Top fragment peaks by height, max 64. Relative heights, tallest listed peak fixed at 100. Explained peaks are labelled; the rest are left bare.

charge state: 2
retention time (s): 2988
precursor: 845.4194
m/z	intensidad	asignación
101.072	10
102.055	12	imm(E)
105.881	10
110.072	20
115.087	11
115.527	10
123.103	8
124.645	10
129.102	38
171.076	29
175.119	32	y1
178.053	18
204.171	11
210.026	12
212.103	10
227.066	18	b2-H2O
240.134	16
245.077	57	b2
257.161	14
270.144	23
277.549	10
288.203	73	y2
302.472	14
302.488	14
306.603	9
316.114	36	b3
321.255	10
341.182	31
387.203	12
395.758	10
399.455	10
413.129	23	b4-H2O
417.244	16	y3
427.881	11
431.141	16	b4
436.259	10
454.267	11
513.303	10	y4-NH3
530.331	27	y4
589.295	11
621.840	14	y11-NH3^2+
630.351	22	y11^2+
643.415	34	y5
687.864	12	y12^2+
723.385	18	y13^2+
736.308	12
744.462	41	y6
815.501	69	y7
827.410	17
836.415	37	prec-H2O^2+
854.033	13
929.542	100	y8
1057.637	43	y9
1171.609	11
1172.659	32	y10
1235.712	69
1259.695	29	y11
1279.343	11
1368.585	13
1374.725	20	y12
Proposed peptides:
#1 (+27.99)-SEADSDKNATILELR - 0.90
Elemental formula: C69H116N20O29 | Intensity explained: 59% | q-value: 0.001 | Precursor neutral mass: 1688.824 Da | Residues the ladder does not order: S1-E2

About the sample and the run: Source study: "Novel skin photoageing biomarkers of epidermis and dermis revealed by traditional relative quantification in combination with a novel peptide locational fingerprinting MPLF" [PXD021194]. organism=Homo sapiens. Sample details: material: skin epidermis. Enzyme: trypsin. Instrument: Q Exactive, HCD.